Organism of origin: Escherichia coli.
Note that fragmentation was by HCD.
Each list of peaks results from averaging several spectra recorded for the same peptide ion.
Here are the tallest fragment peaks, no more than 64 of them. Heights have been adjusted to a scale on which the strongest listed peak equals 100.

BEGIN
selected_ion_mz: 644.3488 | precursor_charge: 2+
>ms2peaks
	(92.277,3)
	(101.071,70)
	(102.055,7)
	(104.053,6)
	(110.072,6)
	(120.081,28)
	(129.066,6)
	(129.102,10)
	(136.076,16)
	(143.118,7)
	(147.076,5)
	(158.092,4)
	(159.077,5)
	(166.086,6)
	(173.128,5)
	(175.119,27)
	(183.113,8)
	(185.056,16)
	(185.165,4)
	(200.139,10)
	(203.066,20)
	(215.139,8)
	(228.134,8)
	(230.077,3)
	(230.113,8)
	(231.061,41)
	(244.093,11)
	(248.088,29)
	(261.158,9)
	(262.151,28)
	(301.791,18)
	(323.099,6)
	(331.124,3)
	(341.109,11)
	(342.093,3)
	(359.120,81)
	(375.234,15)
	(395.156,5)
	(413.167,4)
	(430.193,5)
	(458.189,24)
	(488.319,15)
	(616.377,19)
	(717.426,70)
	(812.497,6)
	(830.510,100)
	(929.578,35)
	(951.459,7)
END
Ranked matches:
- DDQVLTQLISR, 99%
PTMs: none
Intensity explained: 74%
Protein's organism: Escherichia coli
Residues the ladder does not order: none
Marked peaks:
- imm Q, 101.07
- y1-NH3, 158.09
- y1, 175.12
- internal QV-CO, 200.14
- a2, 203.07
- internal LT, 215.14
- internal QV, 228.13
- internal TQ, 230.11
- b2, 231.06
- internal DQ, 244.09
- y2, 262.15
- a3, 331.12
- b3-H2O, 341.11
- b3-NH3, 342.09
- b3, 359.12
- y3, 375.23
- a4, 430.19
- b4, 458.19
- y4, 488.32
- y5, 616.38
- y6, 717.43
- y7-H2O, 812.50
- y7, 830.51
- y8, 929.58